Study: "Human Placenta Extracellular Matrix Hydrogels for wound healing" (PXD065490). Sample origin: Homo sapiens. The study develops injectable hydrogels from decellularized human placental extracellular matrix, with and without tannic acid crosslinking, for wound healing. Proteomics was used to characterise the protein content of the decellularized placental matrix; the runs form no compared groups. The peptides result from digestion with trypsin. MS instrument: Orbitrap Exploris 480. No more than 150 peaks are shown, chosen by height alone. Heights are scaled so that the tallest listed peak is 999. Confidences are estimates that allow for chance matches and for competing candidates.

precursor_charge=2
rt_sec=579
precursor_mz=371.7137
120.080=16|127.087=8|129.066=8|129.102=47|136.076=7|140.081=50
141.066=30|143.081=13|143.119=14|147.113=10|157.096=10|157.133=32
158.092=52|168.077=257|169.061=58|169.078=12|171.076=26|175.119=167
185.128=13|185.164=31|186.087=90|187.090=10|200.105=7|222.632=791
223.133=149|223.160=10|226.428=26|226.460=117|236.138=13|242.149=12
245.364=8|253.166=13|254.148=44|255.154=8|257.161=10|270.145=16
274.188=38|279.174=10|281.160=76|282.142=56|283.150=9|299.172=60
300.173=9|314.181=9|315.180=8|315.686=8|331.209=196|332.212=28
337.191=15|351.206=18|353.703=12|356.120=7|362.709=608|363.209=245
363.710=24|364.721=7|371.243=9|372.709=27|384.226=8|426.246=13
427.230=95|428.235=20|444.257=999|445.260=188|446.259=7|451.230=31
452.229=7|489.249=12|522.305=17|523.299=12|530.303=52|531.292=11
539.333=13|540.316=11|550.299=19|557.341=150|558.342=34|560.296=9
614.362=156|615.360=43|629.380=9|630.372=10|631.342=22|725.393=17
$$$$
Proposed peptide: QGLP(ox)GVR 90%
PTMs: oxidation on P4; Molecular formula: C31H55N11O10; Error: -0.7 ppm; Backbone bonds with an ion: 6 of 6
Interpreted peaks:
- int. GV-CO, 129.10
- int. P(ox)G-CO, 143.08
- int. GV, 157.10
- a2, 158.09
- b2-H2O, 168.08
- b2-NH3, 169.06
- b2-H2O 13C, 169.08
- int. P(ox)G, 171.08
- y1, 175.12
- b2, 186.09
- b2 13C, 187.09
- y4^2, 222.63
- y4^2 13C, 223.13
- y2-NH3, 257.16
- int. P(ox)GV, 270.15
- y2, 274.19
- y5^2, 279.17
- b3-H2O, 281.16
- b3-NH3, 282.14
- b3, 299.17
- b3 13C, 300.17
- y3-NH3, 314.18
- y3, 331.21
- y3 13C, 332.21
- parent-H2O^2, 362.71
- parent-H2O^2 13C, 363.21
- parent-H2O^2 13C2, 363.71
- y4-H2O, 426.25
- y4-NH3, 427.23
- y4-NH3 13C, 428.24
- y4, 444.26
- y4 13C, 445.26
- y4 13C2, 446.26
- b5-H2O, 451.23
- y5-NH3, 540.32
- b6-H2O, 550.30
- y5, 557.34
- y5 13C, 558.34
- y6, 614.36
- y6 13C, 615.36